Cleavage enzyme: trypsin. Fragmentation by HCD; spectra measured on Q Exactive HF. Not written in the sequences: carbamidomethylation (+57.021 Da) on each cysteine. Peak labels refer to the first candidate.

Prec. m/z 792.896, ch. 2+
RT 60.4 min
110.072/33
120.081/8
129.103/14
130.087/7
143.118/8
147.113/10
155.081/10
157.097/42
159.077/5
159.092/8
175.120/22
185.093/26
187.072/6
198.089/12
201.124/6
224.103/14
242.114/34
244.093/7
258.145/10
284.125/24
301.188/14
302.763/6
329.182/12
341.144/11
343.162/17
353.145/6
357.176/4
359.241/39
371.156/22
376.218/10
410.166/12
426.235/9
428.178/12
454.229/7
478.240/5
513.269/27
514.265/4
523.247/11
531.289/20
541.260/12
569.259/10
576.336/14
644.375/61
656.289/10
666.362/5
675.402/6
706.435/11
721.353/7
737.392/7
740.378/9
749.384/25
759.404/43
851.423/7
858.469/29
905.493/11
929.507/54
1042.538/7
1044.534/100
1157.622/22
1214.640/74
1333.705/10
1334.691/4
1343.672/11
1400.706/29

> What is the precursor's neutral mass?
The m/z less the proton mass (1.00728), all multiplied by 2, is 1583.777 Da.

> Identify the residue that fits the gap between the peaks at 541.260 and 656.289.
That is a gap of 115.029, so it matches aspartate (D) (residue mass 115.027).

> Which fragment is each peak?
m/z 155.081: int PG
m/z 157.097: a2
m/z 159.077: int GE-CO
m/z 175.120: y1
m/z 185.093: b2
m/z 187.072: int GE
m/z 224.103: b3-H2O
m/z 242.114: b3
m/z 244.093: int GEG
m/z 284.125: int PGE
m/z 341.144: int PGEG
m/z 343.162: a4
m/z 353.145: b4-H2O
m/z 357.176: int GEGI
m/z 359.241: y3
m/z 371.156: b4
m/z 410.166: b5-H2O
m/z 428.178: b5
m/z 454.229: int PGEGI
m/z 513.269: a6
m/z 514.265: y5-NH3
m/z 523.247: b6-H2O
m/z 531.289: y5
m/z 541.260: b6
m/z 569.259: int PGEGID
m/z 644.375: y6
m/z 656.289: b7
m/z 740.378: y15-H2O(2+)
m/z 749.384: y15(2+)
m/z 759.404: y7
m/z 858.469: y8
m/z 929.507: y9
m/z 1044.534: y10
m/z 1157.622: y11
m/z 1214.640: y12
m/z 1343.672: y13
m/z 1400.706: y14

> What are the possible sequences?
SPGEGIDAVDLGDALR (very high, 99%)

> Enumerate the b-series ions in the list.
b2, b3, b4, b5, b6 and b7.